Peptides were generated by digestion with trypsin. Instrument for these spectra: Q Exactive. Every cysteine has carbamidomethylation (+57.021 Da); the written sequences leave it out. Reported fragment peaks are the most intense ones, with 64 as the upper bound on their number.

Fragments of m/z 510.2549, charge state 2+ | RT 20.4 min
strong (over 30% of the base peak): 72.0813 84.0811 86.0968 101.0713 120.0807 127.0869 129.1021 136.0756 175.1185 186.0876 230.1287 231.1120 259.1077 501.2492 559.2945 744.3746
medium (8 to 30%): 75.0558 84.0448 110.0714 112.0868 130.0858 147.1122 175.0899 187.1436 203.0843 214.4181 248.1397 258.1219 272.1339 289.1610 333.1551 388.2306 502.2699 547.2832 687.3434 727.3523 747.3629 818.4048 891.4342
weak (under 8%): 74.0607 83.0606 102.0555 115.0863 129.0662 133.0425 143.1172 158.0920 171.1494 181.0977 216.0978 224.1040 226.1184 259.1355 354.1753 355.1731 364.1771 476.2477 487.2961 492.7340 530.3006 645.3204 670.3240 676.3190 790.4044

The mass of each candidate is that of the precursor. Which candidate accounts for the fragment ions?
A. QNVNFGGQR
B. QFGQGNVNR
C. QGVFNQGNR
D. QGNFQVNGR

QFGQGNVNR, listed as B. Ion types: b and y; matched: 2 for A, 9 for B, 4 for C and 3 for D.

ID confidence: firm, 99%
Ion assignments:
72.08	immonium V
84.04	immonium Q-NH3
101.07	a1
112.09	immonium R-NH3
120.08	immonium F
158.09	y1-NH3
175.12	y1
186.09	GQ internal
248.14	a2
258.12	b2-H2O
259.11	b2-NH3
272.13	y2-NH3
289.16	y2
333.16	b3
364.18	y7-NH3++
388.23	y3
501.25	precursor-H2O++
502.27	y4
559.29	y5
670.32	y6-NH3
687.34	y6
727.35	y7-NH3
744.37	y7
891.43	y8